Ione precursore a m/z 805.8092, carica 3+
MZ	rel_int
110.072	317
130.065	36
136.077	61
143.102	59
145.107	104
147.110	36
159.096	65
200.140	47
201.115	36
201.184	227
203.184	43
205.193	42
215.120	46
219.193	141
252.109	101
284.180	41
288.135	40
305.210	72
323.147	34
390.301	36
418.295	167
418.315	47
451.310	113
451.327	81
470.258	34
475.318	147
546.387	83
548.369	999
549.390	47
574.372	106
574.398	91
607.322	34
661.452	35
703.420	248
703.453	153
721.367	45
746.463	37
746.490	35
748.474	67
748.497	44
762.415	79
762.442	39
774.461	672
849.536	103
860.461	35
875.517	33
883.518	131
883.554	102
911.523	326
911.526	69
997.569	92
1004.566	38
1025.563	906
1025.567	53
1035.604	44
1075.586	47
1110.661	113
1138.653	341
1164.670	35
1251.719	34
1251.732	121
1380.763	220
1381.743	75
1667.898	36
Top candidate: (+304.21)-LGVEAHNIIEWTSIPK(+304.21), probability 99%
Stretches of unproven order: V3-E4
Labelled peaks: y1+ +K(+304.21) at 451.310, y2+ +P at 548.369, y3+ +I at 661.452, y4+ +S at 748.497, y5+ +T at 849.536, y6+ +W at 1035.604, y7+ +E at 1164.670, b1+ +(+304.21)-L at 418.295, b2+ +G at 475.318, b4+ +VE at 703.420, b5+ +A at 774.461, b6+ +H at 911.526, b7+ +N at 1025.567, b8+ +I at 1138.653, b9+ +I at 1251.732, b10+ +E at 1380.763, b12+ +WT at 1667.898, a1+ at 390.301, a3+ at 546.387, a7+ at 997.569, a8+ at 1110.661, int HN at 252.109, int WT at 288.135, int AHN at 323.147, int NIIE at 470.258, H immonium at 110.072, tag ion at 305.210

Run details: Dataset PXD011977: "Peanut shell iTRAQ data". Taxon: Arachis hypogaea. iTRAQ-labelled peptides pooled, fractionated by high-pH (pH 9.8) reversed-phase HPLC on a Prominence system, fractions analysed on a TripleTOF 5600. Sample details: run type: fraction series; material: shell; extract: high-pH reversed-phase peptide fraction; itraq channels: mixed treatment conditions. Digestion: trypsin. Measured on TripleTOF 5600.